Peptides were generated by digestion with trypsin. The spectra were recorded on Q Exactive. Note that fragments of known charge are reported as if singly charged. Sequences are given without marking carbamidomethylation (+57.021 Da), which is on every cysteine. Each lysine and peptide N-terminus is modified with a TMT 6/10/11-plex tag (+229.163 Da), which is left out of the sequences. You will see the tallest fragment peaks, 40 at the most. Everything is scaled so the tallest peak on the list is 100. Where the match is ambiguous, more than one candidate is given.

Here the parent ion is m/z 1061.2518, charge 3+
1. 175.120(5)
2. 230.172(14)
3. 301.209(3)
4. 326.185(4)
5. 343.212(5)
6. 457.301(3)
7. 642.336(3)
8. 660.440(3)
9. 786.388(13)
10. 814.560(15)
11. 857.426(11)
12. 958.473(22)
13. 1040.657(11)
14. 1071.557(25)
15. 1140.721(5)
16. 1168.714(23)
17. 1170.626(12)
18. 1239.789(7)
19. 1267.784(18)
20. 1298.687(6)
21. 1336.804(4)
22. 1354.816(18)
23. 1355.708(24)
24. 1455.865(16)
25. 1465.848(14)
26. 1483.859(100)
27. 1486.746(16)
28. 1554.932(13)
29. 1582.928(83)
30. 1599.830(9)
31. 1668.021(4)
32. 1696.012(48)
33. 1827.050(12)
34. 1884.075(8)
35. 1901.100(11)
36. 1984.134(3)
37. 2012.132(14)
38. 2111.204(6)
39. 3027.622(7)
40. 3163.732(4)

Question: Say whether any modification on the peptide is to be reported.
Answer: No modification to report.

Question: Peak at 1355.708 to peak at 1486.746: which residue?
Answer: They sit 131.038 apart, and that matches methionine (M) (residue mass 131.040).

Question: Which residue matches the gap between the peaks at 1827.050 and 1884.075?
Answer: With a residue mass of 57.021, glycine (G) matches the gap of 57.025.

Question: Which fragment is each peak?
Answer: 175.120 -> y1 +R, 343.212 -> y3 +PA, 642.336 -> y6 +GQN, 786.388 -> y8 +GS, 857.426 -> y9 +A, 958.473 -> y10 +T, 1071.557 -> y11 +L, 1170.626 -> y12 +V, 1298.687 -> y13 +Q, 1355.708 -> y14 +G, 1486.746 -> y15 +M, 1599.830 -> y16 +I, 301.209 -> b1 +A, 457.301 -> b3 +GV, 814.560 -> b4 +K, 1040.657 -> b6 +PE, 1168.714 -> b7 +Q, 1267.784 -> b8 +V, 1354.816 -> b9 +S, 1483.859 -> b10 +E, 1582.928 -> b11 +V, 1696.012 -> b12 +I, 1827.050 -> b13 +M, 1884.075 -> b14 +G, 2012.132 -> b15 +Q, 2111.204 -> b16 +V, 326.185 -> y3-NH3, 1336.804 -> b9-H2O, 1465.848 -> b10-H2O, 1140.721 -> a7, 1239.789 -> a8, 1455.865 -> a10, 1554.932 -> a11, 1668.021 -> a12, 1984.134 -> a15, 230.172 -> intact tag

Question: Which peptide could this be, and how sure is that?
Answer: AGVKPEQVSEVIMGQVLTAGSGQNPAR (0.99)